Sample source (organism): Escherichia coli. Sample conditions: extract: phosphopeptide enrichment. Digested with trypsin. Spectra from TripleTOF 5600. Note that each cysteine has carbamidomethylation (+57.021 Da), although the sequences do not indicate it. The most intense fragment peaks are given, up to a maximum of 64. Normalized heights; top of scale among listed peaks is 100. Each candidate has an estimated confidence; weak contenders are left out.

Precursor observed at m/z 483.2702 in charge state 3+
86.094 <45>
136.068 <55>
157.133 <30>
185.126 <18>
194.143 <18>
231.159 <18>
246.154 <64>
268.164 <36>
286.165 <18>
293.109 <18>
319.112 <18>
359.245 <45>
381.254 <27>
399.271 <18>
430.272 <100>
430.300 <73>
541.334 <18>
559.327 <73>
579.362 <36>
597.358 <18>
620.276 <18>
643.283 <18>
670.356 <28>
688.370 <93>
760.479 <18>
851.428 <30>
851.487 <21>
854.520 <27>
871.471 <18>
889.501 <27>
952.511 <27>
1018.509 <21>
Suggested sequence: LATLPTYEEAIAR
Estimated confidence: 0.99
Modified residues: none
Formula: C65H106N16O21
Precursor mass error: +11.7 ppm
Cleavages seen: 7 of 12
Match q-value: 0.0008
Neutral mass: 1446.789 Da
Ions assigned:
86.094 <45> L/I immonium
136.068 <55> unassigned
157.133 <30> a2+
185.126 <18> b2+
194.143 <18> unassigned
231.159 <18> unassigned
246.154 <64> y2+
268.164 <36> b3-H2O+
286.165 <18> unassigned
293.109 <18> unassigned
319.112 <18> unassigned
359.245 <45> y3+
381.254 <27> b4-H2O+
399.271 <18> unassigned
430.272 <100> y4+
430.300 <73> unassigned
541.334 <18> unassigned
559.327 <73> y5+
579.362 <36> unassigned
597.358 <18> b6+
620.276 <18> unassigned
643.283 <18> unassigned
670.356 <28> y6-H2O+
688.370 <93> y6+
760.479 <18> unassigned
851.428 <30> y7+
851.487 <21> unassigned
854.520 <27> unassigned
871.471 <18> b8-H2O+
889.501 <27> unassigned
952.511 <27> unassigned
1018.509 <21> b9+